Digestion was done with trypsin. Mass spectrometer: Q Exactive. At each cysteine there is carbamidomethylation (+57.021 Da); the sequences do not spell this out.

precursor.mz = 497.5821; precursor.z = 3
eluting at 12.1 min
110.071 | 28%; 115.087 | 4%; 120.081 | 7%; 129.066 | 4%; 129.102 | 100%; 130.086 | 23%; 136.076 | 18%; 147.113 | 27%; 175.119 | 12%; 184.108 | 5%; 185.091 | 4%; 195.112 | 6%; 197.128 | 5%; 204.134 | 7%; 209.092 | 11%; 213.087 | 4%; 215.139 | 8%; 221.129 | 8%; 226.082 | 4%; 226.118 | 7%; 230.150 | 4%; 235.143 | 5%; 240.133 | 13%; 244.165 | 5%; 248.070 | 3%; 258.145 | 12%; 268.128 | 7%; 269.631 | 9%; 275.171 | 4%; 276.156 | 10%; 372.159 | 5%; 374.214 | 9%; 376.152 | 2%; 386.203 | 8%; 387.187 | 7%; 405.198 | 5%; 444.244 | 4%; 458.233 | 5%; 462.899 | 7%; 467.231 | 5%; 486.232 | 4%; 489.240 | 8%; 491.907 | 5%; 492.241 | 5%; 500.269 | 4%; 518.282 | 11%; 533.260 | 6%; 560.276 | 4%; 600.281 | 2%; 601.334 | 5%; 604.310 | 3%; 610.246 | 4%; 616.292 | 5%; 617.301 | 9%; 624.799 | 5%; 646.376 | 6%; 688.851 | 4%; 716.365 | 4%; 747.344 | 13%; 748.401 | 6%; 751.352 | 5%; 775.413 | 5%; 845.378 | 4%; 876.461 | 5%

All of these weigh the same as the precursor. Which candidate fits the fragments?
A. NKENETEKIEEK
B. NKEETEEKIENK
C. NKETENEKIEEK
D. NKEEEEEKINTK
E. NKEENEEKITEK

Answer: A
The matched b and y ions number 12 for A, 4 for B, 10 for C, 4 for D and 7 for E.

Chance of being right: 0.99
Peak labels: 129.102 = y1-H2O, 147.113 = y1, 130.086 = y1-NH3, 258.145 = y2-H2O, 518.282 = y4, 276.156 = y2, 387.187 = y3-H2O, 226.118 = b2-NH3, 646.376 = y5, 405.198 = y3, 492.241 = precursor-NH3+++ iso1, 624.799 = y10++, 458.233 = a4, 775.413 = y6, 491.907 = precursor-NH3+++, 876.461 = y7, 616.292 = y10-NH3++, 486.232 = b4, 845.378 = b7, 500.269 = y4-H2O, 688.851 = y11++, 560.276 = y9++